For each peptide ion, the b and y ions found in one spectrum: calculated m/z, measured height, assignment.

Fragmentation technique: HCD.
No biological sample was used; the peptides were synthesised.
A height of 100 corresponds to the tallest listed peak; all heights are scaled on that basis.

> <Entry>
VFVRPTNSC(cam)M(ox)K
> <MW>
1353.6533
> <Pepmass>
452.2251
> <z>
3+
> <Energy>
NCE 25
m/z | int | label
---: | ---: | ---:
147.113 | 5 | y1
227.593 | 1 | y3++
247.144 | 9 | b2
251.660 | 1 | b4++
271.109 | 1 | y4++
294.148 | 1 | y2
300.187 | 1 | b5++
346.213 | 1 | b3
407.732 | 1 | b7++
427.181 | 1 | y7++
454.179 | 1 | y3
502.314 | 1 | b4
505.231 | 7 | y8++
541.211 | 2 | y4
554.766 | 100 | y9++
628.300 | 84 | y10++
655.254 | 1 | y5
700.414 | 1 | b6
814.457 | 1 | b7
853.354 | 2 | y7

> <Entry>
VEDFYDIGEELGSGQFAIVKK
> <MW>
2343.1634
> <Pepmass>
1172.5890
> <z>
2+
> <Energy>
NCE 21
m/z | int | label
---: | ---: | ---:
275.208 | 43 | y2
344.145 | 13 | b3
374.276 | 43 | y3
491.214 | 17 | b4
558.397 | 18 | y5
654.277 | 18 | b5
769.304 | 51 | b6
788.441 | 17 | y15++
845.954 | 15 | y16++
882.388 | 34 | b7
890.546 | 19 | y8
1001.020 | 41 | y18++
1034.599 | 56 | y10
1058.533 | 37 | y19++
1068.452 | 23 | b9
1147.683 | 31 | y11
1276.726 | 24 | y12
1310.579 | 20 | b11
1405.769 | 18 | y13
1462.790 | 100 | y14
1575.874 | 40 | y15

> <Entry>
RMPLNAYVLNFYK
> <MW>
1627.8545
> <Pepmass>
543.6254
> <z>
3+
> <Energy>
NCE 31
m/z | int | label
---: | ---: | ---:
144.578 | 1 | b2++
147.113 | 6 | y1
193.104 | 2 | b3++
249.646 | 2 | b4++
288.149 | 21 | b2
306.668 | 8 | b5++
310.176 | 15 | y2
342.187 | 17 | b6++
342.689 | 7 | y5++
385.202 | 3 | b3
392.224 | 2 | y6++
423.718 | 3 | b7++
457.245 | 14 | y3
473.252 | 2 | b8++
473.755 | 2 | y7++
498.286 | 32 | b4
571.287 | 29 | y4
612.329 | 67 | b5
660.350 | 1 | b11++
683.366 | 87 | b6
684.372 | 100 | y5
783.440 | 68 | y6
846.429 | 35 | b7
945.497 | 9 | b8
946.503 | 30 | y7
1017.540 | 9 | y8
1058.582 | 1 | b9
1131.583 | 1 | y9
1172.625 | 1 | b10

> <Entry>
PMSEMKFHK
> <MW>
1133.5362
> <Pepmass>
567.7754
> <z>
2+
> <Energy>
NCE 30
m/z | int | label
---: | ---: | ---:
147.113 | 39 | y1
229.101 | 40 | b2
284.172 | 19 | y2
316.133 | 11 | b3
431.240 | 18 | y3
445.175 | 12 | b4
453.729 | 10 | y7++
494.723 | 13 | b8++
519.249 | 17 | y8++
690.376 | 12 | y5
704.311 | 3 | b6
819.418 | 9 | y6
851.379 | 4 | b7
906.450 | 100 | y7
988.438 | 16 | b8
1037.491 | 46 | y8